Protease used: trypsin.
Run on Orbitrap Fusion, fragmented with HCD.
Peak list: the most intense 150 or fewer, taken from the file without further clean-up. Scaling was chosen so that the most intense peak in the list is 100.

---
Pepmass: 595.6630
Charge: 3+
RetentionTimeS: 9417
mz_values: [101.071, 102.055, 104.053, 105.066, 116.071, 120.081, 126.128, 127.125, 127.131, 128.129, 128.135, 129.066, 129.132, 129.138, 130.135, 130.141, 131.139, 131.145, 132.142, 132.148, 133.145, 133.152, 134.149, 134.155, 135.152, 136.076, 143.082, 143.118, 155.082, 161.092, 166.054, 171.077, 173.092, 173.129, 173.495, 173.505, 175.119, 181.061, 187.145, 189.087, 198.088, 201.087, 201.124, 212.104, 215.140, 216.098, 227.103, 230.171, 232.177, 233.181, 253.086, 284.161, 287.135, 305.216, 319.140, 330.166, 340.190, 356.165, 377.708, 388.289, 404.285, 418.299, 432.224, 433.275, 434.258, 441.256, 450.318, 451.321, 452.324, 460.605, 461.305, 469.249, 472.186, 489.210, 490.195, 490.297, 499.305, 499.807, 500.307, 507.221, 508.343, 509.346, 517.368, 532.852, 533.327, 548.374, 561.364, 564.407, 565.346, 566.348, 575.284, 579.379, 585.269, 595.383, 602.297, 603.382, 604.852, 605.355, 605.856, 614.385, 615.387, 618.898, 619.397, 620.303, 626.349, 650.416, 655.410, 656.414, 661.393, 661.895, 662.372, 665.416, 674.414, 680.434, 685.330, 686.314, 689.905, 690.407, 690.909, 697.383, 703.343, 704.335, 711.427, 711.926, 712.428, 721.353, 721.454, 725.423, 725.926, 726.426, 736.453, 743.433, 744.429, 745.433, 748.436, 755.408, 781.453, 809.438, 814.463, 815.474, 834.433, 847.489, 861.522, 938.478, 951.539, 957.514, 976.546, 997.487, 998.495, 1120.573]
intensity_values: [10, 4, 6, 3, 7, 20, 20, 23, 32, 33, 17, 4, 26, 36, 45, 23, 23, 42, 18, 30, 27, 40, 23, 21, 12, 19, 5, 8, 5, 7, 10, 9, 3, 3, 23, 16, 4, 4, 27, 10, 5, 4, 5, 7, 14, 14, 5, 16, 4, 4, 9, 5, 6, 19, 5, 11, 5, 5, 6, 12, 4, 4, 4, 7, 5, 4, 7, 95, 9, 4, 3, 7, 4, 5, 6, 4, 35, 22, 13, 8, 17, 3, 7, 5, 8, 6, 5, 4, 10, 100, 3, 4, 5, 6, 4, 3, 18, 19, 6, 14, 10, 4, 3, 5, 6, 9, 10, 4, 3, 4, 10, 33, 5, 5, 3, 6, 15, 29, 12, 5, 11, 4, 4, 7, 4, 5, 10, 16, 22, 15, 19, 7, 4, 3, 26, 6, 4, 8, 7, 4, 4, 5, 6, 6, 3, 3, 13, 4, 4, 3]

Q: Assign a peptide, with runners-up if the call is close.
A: STGNFLTLSQAVDK[+304.2071], probability 99%

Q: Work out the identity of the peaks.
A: 451.32 y1 +K[+304.2071], 566.35 y2 +D, 665.42 y3 +V, 736.45 y4 +A, 951.54 y6 +SQ, 189.09 b2 +ST, 507.22 b5 +GNF, 620.30 b6 +L, 721.35 b7 +T, 834.43 b8 +L, 1120.57 b11 +SQA, 847.49 y5-17, 171.08 b2-18, 489.21 b5-18, 490.20 b5-17, 602.30 b6-18, 703.34 b7-18, 161.09 a2, 287.14 int. SQA, 319.14 int. GNF, 432.22 int. GNFL, 101.07 immonium Q, 120.08 immonium F, 305.22 whole tag, 126.13 reporter, 127.13 reporter, 127.13 reporter, 128.13 reporter, 128.14 reporter, 129.13 reporter, 129.14 reporter, 130.14 reporter, 130.14 reporter, 131.14 reporter, 131.15 reporter, 132.14 reporter, 132.15 reporter, 133.15 reporter, 133.15 reporter, 134.15 reporter, 134.16 reporter, 135.15 reporter, 452.32 y1 isotope

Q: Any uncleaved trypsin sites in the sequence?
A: It has none.